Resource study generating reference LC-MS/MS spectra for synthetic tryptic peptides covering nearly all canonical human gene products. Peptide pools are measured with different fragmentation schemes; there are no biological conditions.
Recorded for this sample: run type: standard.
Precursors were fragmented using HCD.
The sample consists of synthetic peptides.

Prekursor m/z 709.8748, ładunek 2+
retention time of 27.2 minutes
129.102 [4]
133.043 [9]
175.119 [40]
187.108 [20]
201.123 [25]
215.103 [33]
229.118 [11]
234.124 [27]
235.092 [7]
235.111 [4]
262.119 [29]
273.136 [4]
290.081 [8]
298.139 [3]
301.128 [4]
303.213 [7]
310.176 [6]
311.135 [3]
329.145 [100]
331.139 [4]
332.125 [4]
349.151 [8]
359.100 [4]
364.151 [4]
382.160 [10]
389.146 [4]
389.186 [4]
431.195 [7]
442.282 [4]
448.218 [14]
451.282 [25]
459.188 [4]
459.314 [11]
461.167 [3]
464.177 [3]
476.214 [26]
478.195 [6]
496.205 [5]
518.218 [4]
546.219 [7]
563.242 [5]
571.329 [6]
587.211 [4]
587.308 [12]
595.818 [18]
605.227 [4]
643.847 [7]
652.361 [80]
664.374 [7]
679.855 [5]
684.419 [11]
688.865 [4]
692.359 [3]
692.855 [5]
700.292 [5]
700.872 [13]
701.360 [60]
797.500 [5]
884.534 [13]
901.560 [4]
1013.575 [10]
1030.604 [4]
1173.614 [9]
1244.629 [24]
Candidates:
- DIC(cam)ESILERKR (0.99)
Molecular formula: C58H103N19O20S
Precursor mass error: +0.2 ppm
Backbone bonds with an ion: 8 of 10
Annotated peaks: 652.36 y(10)++, 701.36 p-NH3++, 175.12 y(1), 451.28 y(7)++, 201.12 a(2), 1244.63 b(10), 595.82 y(9)++, 700.87 p-H2O++, 884.53 y(7)-NH3, 587.31 y(9)-NH3++, 229.12 b(2), 459.31 y(3), 684.42 y(5)-NH3, 1013.58 y(8)-NH3, 133.04 imm C(cam), 1173.61 y(9)-NH3, 290.08 C(cam)E internal, 303.21 y(2), 643.85 y(10)-NH3++, 571.33 y(4)-NH3, 797.50 y(6)-NH3, 700.29 b(6)-H2O, 587.21 b(5)-H2O, 901.56 y(7), 389.15 b(3), 605.23 b(5), 1030.60 y(8)